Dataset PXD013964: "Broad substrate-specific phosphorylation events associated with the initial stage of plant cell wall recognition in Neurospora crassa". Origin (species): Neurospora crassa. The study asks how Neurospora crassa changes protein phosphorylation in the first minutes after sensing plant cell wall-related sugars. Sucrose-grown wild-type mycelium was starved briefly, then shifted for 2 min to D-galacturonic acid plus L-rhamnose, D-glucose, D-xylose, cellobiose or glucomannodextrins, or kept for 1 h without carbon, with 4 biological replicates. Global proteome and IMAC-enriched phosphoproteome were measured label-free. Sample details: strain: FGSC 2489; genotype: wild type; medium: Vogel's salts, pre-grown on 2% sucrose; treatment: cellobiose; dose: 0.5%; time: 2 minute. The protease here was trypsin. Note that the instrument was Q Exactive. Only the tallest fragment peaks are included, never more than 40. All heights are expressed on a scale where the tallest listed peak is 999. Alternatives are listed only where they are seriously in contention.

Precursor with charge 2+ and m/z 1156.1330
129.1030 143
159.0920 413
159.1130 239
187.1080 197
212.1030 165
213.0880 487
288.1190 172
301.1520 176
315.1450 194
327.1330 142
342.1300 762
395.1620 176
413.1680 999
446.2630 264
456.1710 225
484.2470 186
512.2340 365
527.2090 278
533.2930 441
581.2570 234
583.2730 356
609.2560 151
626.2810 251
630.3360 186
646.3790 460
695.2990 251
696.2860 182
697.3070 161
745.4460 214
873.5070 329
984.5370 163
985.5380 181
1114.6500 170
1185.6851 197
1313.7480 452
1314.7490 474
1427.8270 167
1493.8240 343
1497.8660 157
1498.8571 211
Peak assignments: none
Top hit: TIMLSLETGLNILRPEIAGGGR
Confidence in the match: 40%
Also possible: LIWQNYPALNILNQPNPFR [15%]; M(ox)SSLRILLIGSGGREHALAWK [15%]; other [30%]
Another sequence also explains some of the peaks.